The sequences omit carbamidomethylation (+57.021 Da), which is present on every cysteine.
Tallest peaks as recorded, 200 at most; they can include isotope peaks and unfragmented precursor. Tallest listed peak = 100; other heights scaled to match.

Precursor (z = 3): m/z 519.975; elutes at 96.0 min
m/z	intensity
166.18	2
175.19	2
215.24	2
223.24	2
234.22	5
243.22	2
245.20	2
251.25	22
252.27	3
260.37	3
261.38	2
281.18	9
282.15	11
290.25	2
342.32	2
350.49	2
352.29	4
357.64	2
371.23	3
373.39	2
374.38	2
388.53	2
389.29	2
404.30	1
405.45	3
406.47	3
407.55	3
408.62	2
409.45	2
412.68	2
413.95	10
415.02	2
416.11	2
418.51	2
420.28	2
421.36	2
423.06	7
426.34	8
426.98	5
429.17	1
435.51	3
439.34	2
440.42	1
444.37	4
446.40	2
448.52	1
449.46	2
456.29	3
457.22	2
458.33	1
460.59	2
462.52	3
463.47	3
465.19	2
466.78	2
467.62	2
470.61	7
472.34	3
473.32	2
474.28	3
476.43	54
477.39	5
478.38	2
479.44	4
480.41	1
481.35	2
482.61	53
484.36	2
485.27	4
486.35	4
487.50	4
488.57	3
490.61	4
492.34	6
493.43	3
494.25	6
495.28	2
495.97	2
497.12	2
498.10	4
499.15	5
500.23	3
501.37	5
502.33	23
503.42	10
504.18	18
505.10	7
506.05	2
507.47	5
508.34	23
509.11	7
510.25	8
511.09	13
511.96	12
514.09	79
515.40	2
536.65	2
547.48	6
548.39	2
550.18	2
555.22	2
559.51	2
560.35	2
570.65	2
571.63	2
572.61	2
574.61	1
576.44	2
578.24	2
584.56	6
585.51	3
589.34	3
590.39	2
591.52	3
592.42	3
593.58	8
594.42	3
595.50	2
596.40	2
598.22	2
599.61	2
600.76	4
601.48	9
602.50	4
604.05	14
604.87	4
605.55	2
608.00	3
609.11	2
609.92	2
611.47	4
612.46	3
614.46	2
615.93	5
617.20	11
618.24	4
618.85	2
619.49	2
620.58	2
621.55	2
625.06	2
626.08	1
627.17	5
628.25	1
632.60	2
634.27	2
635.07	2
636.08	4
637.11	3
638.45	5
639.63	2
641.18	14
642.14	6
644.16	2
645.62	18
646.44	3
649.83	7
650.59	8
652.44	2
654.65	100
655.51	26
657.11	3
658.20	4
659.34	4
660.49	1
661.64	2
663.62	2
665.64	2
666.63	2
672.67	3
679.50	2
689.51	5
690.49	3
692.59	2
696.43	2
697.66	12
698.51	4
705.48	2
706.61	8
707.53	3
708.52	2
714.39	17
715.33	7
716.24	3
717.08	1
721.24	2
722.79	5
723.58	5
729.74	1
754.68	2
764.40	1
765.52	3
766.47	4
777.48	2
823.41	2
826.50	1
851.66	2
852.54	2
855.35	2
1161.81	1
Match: IHTLIEHLNNILK, very high
Elemental formula: C71H120N20O19
Intensity explained: 41%
Cleavages seen: 9 of 12
Measured neutral mass: 1556.903 Da
Residues the ladder does not order: L4-E6, L12-K13
Identified fragments: b2 = 251.25, y2 = 260.37, b3 = 352.29, b7-18^2 = 413.95, y7^2 = 426.34, y12-18^3 = 476.43, y12^3 = 482.61, y4 = 487.50, parent-18^3 = 514.09, b10^2 = 593.58, y5 = 601.48, y5+i = 602.50, y10^2 = 604.05, b11-18^2 = 641.18, y11-18^2 = 645.62, y11^2 = 654.65, b12-18^2 = 697.66, y6 = 714.39, y6+i = 715.33

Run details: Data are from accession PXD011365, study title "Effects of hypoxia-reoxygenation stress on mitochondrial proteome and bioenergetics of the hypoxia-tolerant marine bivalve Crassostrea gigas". The specimen is from Magallana gigas. Sample conditions: material: gill mitochondria; extract: phosphoprotein-enriched mitochondrial proteins. Enzymatic digestion was performed using trypsin. Peptide fragmentation: CID. Fragment masses are of low resolution, good to about 0.5 m/z.